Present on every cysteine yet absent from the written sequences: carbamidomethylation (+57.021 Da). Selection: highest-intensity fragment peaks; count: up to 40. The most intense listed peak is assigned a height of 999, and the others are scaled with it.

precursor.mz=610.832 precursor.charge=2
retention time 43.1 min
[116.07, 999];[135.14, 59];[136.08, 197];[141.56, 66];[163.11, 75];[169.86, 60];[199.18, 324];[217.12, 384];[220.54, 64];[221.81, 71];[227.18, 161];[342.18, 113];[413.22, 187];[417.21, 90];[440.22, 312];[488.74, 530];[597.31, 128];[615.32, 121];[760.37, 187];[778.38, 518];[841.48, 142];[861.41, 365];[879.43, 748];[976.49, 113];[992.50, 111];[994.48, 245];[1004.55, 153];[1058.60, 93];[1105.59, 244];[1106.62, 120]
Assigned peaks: y1+ +P at 116.07, y2+ +T at 217.12, y9+ at 994.48, b2+ +LL at 227.18, b8+ at 841.48, b9+ +Y at 1004.55, b10+ +T at 1105.59, y8-H2O+ at 879.43, y9-H2O+ at 976.49, a2+ at 199.18, PPF internal at 342.18, PFAT internal at 417.21, imm(Y) at 136.08
Peptide call: LLPPFATTYTP
Confidence: likely, 75%
Measured neutral mass: 1219.649 Da

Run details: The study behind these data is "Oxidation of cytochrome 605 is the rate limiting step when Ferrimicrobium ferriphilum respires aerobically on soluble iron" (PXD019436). The specimen is from Ferrimicrobium acidiphilum DSM 19497. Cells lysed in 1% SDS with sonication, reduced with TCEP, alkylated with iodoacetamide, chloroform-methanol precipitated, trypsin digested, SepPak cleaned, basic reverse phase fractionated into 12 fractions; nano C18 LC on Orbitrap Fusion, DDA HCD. The sample: strain: DSM 19497; material: cells. Digestion was done with trypsin. Spectra were recorded on Orbitrap Fusion using HCD fragmentation.